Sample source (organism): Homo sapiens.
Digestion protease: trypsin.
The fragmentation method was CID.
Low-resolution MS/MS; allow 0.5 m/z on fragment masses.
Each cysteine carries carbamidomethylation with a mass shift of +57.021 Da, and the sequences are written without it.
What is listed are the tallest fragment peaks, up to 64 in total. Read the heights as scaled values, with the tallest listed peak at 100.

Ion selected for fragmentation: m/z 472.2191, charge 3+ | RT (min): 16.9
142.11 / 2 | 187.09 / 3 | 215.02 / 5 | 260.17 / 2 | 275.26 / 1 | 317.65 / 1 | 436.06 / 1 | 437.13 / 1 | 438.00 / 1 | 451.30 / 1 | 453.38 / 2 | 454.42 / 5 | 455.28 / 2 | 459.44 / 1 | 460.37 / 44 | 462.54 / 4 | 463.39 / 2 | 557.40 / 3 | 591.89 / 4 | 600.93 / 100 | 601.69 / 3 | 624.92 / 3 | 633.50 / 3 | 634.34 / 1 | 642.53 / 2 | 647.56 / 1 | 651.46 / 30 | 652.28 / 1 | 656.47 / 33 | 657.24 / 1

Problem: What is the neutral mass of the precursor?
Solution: Result 1413.635 Da; calc: (m/z − 1.00728) × 3.

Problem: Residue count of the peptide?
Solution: Length: 12 residues.

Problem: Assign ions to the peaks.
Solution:
y4^2+ 260.17
y9^2+ 557.40
y10^2+ 600.93
y11^2+ 651.46
b2 215.02
y10-H2O^2+ 591.89
a2 187.09

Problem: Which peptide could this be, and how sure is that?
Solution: LTSSNYDDDEKK
Estimated probability: 99%

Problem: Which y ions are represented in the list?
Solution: y4, y9, y10 and y11.

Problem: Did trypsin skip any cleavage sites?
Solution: Missed cleavages: 1; C-terminal to K11.